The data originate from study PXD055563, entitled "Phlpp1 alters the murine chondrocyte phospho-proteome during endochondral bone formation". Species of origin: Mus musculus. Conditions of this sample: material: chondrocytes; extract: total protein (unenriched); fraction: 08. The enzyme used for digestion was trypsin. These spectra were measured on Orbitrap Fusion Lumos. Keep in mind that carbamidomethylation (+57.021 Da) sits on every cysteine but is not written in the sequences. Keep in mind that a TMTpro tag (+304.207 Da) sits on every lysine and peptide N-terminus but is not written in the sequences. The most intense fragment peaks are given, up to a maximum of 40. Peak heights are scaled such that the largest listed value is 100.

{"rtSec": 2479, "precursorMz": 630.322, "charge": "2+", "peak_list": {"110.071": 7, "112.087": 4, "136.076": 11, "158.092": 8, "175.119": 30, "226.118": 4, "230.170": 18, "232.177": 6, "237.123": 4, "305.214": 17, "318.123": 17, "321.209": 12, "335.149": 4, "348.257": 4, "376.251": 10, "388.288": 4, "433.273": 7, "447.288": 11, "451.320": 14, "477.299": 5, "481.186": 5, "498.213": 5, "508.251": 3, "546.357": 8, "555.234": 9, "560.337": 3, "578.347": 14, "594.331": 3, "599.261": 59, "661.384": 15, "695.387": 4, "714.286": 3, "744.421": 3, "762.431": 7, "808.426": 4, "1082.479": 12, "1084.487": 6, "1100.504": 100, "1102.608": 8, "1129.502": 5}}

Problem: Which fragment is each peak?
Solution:
mz,ion
112.087,Imm-R-NH3
136.076,Imm-Y
158.092,y1-NH3
175.119,y1
305.214,whole tag
318.123,y2-NH3
335.149,y2
348.257,a1
376.251,b1
447.288,b2
481.186,y3-NH3
498.213,y3
546.357,b3
599.261,y4
661.384,b4
714.286,y5
744.421,b5-H2O
762.431,b5

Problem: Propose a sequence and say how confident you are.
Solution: AAVDTYCR
Confidence: near certain, 99%

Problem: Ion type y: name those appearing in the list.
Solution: y1, y2, y3, y4 and y5.

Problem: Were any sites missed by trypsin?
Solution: There are none.

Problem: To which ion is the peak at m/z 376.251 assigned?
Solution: The ion b1 gives the peak at m/z 376.251; it corresponds to the first residue (A), charge 1+.